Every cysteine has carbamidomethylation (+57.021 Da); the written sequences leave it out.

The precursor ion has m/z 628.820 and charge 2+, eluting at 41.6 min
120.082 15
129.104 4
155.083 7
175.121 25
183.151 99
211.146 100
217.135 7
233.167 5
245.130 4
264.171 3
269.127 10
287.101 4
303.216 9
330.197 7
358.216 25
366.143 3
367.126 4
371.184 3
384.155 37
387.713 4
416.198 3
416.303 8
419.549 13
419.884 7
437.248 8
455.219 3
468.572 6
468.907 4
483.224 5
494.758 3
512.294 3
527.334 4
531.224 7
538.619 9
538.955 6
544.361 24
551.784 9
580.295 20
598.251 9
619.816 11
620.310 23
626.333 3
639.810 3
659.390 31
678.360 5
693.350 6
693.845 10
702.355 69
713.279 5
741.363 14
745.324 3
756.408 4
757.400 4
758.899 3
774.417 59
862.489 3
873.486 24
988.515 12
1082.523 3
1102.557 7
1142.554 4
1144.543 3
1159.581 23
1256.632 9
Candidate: PGNDVDDQLKR [0.99]
Mods: none; Molecular formula: C51H85N17O20; Calculated mass: 1255.6157 Da; Intensity explained: 48%; Observed mass: 1255.625 Da
Peak identities: 155.08 -> b2; 175.12 -> y1; 269.13 -> b3; 287.10 -> internal GND; 303.22 -> y2; 330.20 -> y5(2+); 366.14 -> b4-18; 367.13 -> b4-17; 384.16 -> b4; 387.71 -> y6(2+); 416.30 -> y3; 437.25 -> y7(2+); 483.22 -> b5; 494.76 -> y8(2+); 527.33 -> y4-17; 544.36 -> y4; 551.78 -> y9(2+); 580.30 -> y10(2+); 598.25 -> b6; 619.82 -> precursor-18(2+); 620.31 -> precursor-17(2+); 659.39 -> y5; 713.28 -> b7; 756.41 -> y6-18; 774.42 -> y6; 873.49 -> y7; 988.52 -> y8; 1082.52 -> b10; 1102.56 -> y9; 1142.55 -> y10-17; 1159.58 -> y10; 1256.63 -> precursor

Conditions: This one is from Homo sapiens. Fragmentation was done with HCD.